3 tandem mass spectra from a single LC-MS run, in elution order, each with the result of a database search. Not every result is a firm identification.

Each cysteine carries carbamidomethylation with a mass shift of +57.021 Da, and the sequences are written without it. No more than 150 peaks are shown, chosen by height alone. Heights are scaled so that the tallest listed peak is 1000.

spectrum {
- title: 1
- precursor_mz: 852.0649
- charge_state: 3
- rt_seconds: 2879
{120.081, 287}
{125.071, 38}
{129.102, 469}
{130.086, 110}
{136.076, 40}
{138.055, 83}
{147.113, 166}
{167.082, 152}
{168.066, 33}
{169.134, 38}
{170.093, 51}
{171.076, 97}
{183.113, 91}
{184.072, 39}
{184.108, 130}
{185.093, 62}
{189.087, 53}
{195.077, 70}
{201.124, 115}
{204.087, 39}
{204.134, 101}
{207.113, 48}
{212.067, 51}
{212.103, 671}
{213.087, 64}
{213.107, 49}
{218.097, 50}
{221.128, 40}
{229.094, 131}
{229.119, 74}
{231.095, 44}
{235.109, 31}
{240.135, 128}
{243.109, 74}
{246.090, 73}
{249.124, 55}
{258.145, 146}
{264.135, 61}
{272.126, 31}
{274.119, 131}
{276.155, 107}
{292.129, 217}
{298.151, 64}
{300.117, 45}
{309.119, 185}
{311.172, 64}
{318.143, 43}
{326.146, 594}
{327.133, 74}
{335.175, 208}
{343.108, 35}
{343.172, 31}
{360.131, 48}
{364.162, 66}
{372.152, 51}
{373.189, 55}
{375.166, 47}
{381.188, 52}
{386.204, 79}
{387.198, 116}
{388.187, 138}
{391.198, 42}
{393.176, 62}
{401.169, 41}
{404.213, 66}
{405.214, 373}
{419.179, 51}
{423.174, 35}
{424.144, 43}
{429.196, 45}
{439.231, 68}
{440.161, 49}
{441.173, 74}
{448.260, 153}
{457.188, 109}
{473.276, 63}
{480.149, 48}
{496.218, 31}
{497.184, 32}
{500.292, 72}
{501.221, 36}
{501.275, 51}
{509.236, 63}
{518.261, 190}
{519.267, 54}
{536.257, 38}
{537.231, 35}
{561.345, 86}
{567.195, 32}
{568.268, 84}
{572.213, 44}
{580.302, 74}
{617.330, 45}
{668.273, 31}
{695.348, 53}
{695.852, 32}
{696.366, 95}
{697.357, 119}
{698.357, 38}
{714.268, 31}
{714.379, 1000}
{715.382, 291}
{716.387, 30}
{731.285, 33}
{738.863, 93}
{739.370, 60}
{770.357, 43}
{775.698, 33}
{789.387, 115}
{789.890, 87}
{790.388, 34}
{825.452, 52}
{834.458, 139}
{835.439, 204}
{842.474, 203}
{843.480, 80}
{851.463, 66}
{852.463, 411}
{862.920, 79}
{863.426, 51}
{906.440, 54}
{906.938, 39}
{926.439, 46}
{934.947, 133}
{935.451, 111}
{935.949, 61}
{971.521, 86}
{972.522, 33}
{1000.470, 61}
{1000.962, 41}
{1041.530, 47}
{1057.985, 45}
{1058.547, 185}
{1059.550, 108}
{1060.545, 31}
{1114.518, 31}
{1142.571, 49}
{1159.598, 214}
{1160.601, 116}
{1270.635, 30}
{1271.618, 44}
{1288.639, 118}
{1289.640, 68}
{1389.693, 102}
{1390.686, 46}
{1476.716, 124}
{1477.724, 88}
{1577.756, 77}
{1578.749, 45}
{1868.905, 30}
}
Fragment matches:
y1	147.113
y2	276.155
y3	404.213
y4	518.261
y5	617.330
y6	714.379
y7	842.474
y8	971.521
y9	1058.547
y10	1159.598
y10++	580.302
y11	1288.639
y12	1389.693
y12++	695.348
y13	1476.716
y13++	738.863
y14	1577.756
y14++	789.387
y15++	862.920
y16++	906.440
y17	1868.905
y17++	934.947
y18++	1000.470
y20++	1114.518
y21+++	775.698
b2	229.119
y1-H2O	129.102
y1-NH3	130.086
y2-H2O	258.145
y3-H2O	386.204
y6-H2O	696.366
y6-NH3	697.357
y7-NH3	825.452
y9-NH3	1041.530
y10-NH3	1142.571
y11-H2O	1270.635
y11-NH3	1271.618
y17-NH3++	926.439
b5-NH3	537.231
b6-NH3	668.273
a2	201.124
int GSF-H2O	274.119
int GSF	292.129
int PVN	311.172
int PNN	326.146
int DPN	327.133
int NNM	360.131
int NQE	372.152
int GSFT	393.176
int TSTE	419.179
int PVNQ	439.231
int DPNN	441.173
int PNNM	457.188
immonium F	120.081
y4 M+1	519.267
y12++ M+1	695.852
y6-NH3 M+1	698.357
y6 M+1	715.382
y6 M+2	716.387
y13++ M+1	739.370
y14++ M+1	789.890
y14++ M+2	790.388
y7 M+1	843.480
y15++ M+1	863.426
y16++ M+1	906.938
y17++ M+1	935.451
y17++ M+2	935.949
y8 M+1	972.522
y9 M+1	1059.550
y9 M+2	1060.545
y10 M+1	1160.601
y11 M+1	1289.640
y12 M+1	1390.686
y13 M+1	1477.724
y14 M+1	1578.749
Peptide matches:
* IDPNNMGSFTSTETSEKPVNQEK at M+1 0.80
* IDPNN[Deamidated]MGSFTSTETSEKPVNQEK 0.15
The extra dalton could be deamidation or an isotope peak.

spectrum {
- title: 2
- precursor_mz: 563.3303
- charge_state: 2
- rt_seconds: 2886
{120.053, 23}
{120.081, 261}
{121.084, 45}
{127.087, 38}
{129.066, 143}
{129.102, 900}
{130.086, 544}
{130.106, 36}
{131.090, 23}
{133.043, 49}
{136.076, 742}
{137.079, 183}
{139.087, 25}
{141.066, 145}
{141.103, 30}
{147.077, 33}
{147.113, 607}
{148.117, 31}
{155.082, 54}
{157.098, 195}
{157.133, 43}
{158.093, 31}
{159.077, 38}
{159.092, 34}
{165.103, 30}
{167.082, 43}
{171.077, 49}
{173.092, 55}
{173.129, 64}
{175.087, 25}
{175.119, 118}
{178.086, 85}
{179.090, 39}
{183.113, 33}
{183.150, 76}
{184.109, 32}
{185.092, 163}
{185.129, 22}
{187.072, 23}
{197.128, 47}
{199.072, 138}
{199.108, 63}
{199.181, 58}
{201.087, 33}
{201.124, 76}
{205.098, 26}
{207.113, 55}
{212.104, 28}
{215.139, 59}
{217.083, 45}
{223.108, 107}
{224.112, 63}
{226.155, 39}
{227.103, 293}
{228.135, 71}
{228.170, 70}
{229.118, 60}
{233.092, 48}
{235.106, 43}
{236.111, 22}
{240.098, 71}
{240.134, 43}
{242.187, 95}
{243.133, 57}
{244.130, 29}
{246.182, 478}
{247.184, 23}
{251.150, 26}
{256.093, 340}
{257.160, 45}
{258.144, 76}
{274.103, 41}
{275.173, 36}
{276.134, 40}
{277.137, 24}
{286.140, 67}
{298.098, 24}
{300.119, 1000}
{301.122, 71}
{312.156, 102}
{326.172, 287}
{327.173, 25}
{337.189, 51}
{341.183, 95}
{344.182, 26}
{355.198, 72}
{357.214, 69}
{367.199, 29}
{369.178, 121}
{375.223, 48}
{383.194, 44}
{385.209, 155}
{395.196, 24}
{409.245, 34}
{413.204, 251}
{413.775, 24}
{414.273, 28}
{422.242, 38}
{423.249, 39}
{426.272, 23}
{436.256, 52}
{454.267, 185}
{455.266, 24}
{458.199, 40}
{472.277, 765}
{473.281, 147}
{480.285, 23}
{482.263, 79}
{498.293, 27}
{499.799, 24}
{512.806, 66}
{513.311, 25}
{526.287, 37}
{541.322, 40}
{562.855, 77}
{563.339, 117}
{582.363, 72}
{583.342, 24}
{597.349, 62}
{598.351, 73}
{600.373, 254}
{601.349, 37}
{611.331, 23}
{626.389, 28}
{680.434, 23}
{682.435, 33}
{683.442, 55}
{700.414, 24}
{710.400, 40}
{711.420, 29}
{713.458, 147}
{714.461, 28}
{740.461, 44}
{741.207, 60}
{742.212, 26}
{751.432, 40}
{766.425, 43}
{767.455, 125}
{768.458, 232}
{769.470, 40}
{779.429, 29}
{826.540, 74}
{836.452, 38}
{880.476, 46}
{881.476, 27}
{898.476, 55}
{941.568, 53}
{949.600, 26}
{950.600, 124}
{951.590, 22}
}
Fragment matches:
y1	147.113
y2	246.182
y3	375.223
y4	472.277
y5	600.373
y6	713.458
y7	826.540
y7++	413.775
y8	941.568
y9++	499.799
b2	185.092
b3	300.119
b4	413.204
b5	526.287
b7	751.432
b8	880.476
y1-H2O	129.102
y1-NH3	130.086
y2-H2O	228.170
y3-H2O	357.214
y4-H2O	454.267
y5-H2O	582.363
y5-NH3	583.342
b2-H2O	167.082
b4-H2O	395.196
a2	157.098
a4	385.209
a5	498.293
int PE-CO	199.108
int DL-CO	201.124
int KP	226.155
int PE	227.103
int DL	229.118
int LK	242.187
int GDL	286.140
int PEV	326.172
int KPE-H2O	337.189
int KPE	355.198
y1-H2O M+1	130.106
y1-NH3 M+1	131.090
y1 M+1	148.117
y2 M+1	247.184
b3 M+1	301.122
int PEV M+1	327.173
y4-H2O M+1	455.266
y4 M+1	473.281
y6 M+1	714.461
b8 M+1	881.476
Peptide matches:
* [Delta:H(2)C(2)]-TGDLLKPEVK 0.85

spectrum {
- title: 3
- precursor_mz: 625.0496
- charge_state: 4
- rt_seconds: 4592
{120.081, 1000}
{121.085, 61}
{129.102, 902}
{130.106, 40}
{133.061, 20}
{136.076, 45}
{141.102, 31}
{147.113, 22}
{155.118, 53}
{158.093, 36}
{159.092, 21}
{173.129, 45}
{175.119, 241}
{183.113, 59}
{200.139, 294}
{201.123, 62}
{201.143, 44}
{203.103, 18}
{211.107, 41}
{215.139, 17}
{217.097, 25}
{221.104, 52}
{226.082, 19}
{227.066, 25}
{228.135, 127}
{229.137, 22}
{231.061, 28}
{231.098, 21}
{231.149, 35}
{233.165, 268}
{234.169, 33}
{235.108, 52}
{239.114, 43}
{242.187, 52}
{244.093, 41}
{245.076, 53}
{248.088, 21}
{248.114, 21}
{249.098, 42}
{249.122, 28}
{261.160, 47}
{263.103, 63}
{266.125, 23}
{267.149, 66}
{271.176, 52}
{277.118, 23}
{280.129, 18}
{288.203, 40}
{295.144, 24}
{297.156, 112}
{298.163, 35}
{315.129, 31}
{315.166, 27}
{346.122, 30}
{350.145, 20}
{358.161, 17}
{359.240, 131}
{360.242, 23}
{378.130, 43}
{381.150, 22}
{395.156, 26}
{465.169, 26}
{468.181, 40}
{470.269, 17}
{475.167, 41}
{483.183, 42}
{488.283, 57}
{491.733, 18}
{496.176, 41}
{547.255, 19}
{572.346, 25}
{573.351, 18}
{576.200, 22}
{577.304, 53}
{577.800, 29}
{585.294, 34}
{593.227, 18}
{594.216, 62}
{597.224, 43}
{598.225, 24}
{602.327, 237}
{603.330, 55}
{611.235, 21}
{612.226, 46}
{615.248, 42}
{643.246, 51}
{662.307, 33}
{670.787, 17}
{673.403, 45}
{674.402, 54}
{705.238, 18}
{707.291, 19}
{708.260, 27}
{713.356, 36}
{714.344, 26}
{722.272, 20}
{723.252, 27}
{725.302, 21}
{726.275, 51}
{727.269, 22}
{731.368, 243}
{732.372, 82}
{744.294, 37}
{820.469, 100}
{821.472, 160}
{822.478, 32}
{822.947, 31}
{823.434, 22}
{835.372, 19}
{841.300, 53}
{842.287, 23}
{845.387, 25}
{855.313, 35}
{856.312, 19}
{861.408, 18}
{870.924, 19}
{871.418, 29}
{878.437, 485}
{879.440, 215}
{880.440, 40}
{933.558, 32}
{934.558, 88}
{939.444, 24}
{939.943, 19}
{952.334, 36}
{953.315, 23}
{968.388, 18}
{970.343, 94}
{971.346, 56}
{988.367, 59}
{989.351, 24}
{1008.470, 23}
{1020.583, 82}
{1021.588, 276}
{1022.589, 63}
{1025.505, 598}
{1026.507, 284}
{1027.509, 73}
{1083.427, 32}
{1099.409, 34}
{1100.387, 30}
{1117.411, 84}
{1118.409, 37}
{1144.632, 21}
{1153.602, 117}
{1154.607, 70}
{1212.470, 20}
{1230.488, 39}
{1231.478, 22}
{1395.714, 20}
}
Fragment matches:
y1	175.119
y2	288.203
y3	359.240
y4	488.283
y5	602.327
y6	731.368
y7	878.437
y8	1025.505
y9	1153.602
y9++	577.304
y14++	870.924
b2	261.160
b10	1230.488
y1-NH3	158.093
y2-NH3	271.176
y4-H2O	470.269
y5-NH3	585.294
y6-H2O	713.356
y6-NH3	714.344
y7-NH3	861.408
y8-NH3	1008.470
b10-H2O	1212.470
a2	233.165
int TE-CO	203.103
int HT-H2O	221.104
int ED-H2O	227.066
int DD	231.061
int TE	231.098
int FD-CO	235.108
int HT	239.114
int LK	242.187
int DQ	244.093
int ED	245.076
int FE-CO	249.122
int FD	263.103
int QH	266.125
int FF-CO	267.149
int FE	277.118
int FF	295.144
int NEA	315.129
int TED	346.122
int DEL	358.161
int FDD	378.130
int DQH	381.150
int TEDE	475.167
int HTED	483.183
int DDQH	496.176
immonium F	120.081
immonium F M+1	121.085
a2 M+1	234.169
y3 M+1	360.242
y5 M+1	603.330
y6 M+1	732.372
y14++ M+1	871.418
y7 M+1	879.440
y7 M+2	880.440
y8 M+1	1026.507
y8 M+2	1027.509
y9 M+1	1154.607
Peptide matches:
* IFDDQHTEDELKFFENEALR at M+1 0.99

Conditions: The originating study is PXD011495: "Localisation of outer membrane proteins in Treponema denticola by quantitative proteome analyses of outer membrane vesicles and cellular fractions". Source organism: Treponema denticola ATCC 35405. The sample: strain: ATCC 35405. Proteolysis: trypsin. Spectra from Q Exactive, fragmentation method HCD.